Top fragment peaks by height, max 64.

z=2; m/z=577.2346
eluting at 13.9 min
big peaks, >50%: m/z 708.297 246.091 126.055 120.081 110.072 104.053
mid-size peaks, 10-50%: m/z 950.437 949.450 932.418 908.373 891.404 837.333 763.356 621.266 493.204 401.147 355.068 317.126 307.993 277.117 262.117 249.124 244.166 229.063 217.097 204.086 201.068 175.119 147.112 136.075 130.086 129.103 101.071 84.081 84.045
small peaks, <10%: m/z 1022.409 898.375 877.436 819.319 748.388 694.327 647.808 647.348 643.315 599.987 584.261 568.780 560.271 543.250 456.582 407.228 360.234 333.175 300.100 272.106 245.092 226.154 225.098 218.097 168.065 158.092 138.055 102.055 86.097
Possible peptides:
* MNAESGAC[Carbamidomethyl]ADK - 99%
Modified residues: carbamidomethylation on C8
Calculated monoisotopic mass: 1152.4540 Da
Error: +0.6 ppm
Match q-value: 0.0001
Observed mass: 1152.455 Da
Order not shown by the fragments: G6-A7, A9-D10
Identified fragments:
84.045	immonium E-H2O
84.081	immonium K-NH3
102.055	immonium E
104.053	immonium M
129.103	y1-H2O
130.086	y1-NH3
147.112	y1
218.097	a2
229.063	b2-NH3
246.091	b2
300.100	b3-NH3
317.126	b3
333.175	y3
493.204	y4
621.266	y6
708.297	y7
819.319	y8-H2O
837.333	y8
908.373	y9
1022.409	y10

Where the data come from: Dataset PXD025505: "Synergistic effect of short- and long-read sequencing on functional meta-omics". The study compares short-read, long-read and hybrid metagenomic assemblies for gene and protein prediction. For one human fecal sample from a healthy volunteer, metatranscriptomic and metaproteomic data were used to check the metagenome-based protein predictions. The single metaproteomic run is searched against the predicted protein databases. Recorded for this sample: organism: human gut metagenome; material: feces; clinical group: healthy; extract: protein fraction from sequential DNA/RNA/protein extraction, in-gel tryptic digest. Digested with trypsin. Measured on Q Exactive HF.